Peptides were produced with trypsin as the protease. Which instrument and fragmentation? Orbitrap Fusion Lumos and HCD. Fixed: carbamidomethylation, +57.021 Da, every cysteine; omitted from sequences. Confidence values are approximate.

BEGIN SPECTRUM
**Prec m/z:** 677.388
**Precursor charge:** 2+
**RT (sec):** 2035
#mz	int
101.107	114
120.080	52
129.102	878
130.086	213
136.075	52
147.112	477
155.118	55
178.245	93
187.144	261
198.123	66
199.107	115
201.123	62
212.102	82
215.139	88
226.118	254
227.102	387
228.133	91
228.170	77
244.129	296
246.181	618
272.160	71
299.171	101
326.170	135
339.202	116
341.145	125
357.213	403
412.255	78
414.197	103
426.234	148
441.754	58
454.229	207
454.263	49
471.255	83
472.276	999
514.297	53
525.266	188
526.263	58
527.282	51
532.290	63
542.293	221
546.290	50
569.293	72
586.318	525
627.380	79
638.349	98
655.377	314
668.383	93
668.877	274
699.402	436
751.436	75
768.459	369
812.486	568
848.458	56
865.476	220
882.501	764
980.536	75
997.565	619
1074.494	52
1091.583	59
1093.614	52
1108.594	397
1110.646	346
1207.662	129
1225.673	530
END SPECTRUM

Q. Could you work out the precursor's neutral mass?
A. 1352.761 Da, from (m/z − 1.00728) × 2.

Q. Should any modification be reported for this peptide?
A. Modifications to report: none.

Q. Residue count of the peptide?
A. 12 residues long.

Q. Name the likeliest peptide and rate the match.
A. KDINALLNPEVK (99%)

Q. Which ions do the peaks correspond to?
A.
ion	m/z
a1	101.107
y1-H2O	129.102
y1-NH3	130.086
y1	147.112
internal-NP	212.102
b2-H2O	226.118
b2-NH3	227.102
internal-IN	228.133
y2-H2O	228.170
b2	244.129
y2	246.181
internal-INA	299.171
internal-PEV	326.170
b3-H2O	339.202
internal-NPE	341.145
b3	357.213
internal-INAL	412.255
internal-DINA	414.197
b8++	441.754
b4-NH3	454.229
y4-H2O	454.263
b4	471.255
y4	472.276
a5	514.297
b5-NH3	525.266
b5	542.293
b10-NH3++	546.290
y5-NH3	569.293
y5	586.318
a6	627.380
b6-NH3	638.349
b6	655.377
parent-H2O++	668.383
parent-NH3++	668.877
y6	699.402
b7-NH3	751.436
b7	768.459
y7	812.486
b8-NH3	865.476
b8	882.501
y9-NH3	980.536
y9	997.565
y10-NH3	1093.614
b10	1108.594
y10	1110.646
b11	1207.662
y11	1225.673